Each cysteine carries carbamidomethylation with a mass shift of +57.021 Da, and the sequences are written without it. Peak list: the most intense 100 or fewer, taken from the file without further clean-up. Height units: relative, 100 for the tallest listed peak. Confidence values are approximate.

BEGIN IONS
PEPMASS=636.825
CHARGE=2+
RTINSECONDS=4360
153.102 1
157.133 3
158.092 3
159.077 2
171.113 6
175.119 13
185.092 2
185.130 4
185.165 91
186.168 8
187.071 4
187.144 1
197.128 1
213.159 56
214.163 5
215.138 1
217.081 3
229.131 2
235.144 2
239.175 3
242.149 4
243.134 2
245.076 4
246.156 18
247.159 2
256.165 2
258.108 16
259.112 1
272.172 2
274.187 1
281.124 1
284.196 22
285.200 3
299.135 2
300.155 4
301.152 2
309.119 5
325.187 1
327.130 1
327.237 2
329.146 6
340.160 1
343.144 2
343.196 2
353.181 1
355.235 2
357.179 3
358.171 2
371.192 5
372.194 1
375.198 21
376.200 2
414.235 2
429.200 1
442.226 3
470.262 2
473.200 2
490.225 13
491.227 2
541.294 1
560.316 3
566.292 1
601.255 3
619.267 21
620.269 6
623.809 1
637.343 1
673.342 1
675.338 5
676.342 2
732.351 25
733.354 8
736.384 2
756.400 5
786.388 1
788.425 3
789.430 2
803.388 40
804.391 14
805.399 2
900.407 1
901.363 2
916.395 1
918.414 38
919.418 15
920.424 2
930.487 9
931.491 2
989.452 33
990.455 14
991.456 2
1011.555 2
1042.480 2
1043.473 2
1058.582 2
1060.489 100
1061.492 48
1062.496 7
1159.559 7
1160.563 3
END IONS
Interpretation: LVAADALEDEAR
Confidence in the match: almost certain, 99%
Calculated mass: 1271.6357 Da
Backbone bonds with an ion: 11 of 11
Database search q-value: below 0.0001
Order taken from the database: none
Labelled peaks:
157.133 internal-AL-CO
158.092 y1-NH3
159.077 internal-AD-CO
171.113 internal-VA
175.119 y1
185.130 internal-AL
185.165 a2
186.168 a2 isotope
187.071 internal-AD
213.159 b2
214.163 b2 isotope
215.138 internal-LE-CO
217.081 internal-ED-CO
229.131 y2-NH3
242.149 internal-VAA
243.134 internal-LE
245.076 internal-ED
246.156 y2
247.159 y2 isotope
258.108 internal-AAD
259.112 internal-AAD isotope
284.196 b3
285.200 b3 isotope
300.155 internal-DAL
327.237 a4
329.146 internal-AADA
355.235 b4
357.179 internal-VAAD
358.171 y3-NH3
371.192 internal-ADAL
372.194 internal-ADAL isotope
375.198 y3
376.200 y3 isotope
429.200 internal-DALE
470.262 b5
473.200 y4-NH3
490.225 y4
491.227 y4 isotope
541.294 b6
601.255 y5-H2O
619.267 y5
620.269 y5 isotope
732.351 y6
733.354 y6 isotope
803.388 y7
804.391 y7 isotope
805.399 y7 2nd isotope
900.407 y8-H2O
918.414 y8
919.418 y8 isotope
920.424 y8 2nd isotope
989.452 y9
990.455 y9 isotope
991.456 y9 2nd isotope
1042.480 y10-H2O
1060.489 y10
1061.492 y10 isotope
1062.496 y10 2nd isotope
1159.559 y11
1160.563 y11 isotope

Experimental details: Organisms in this study: Alteromonas macleodii and Ruegeria pomeroyi DSS-3. The protein sample was treated with trypsin for digestion. Analysis was carried out on Orbitrap Fusion.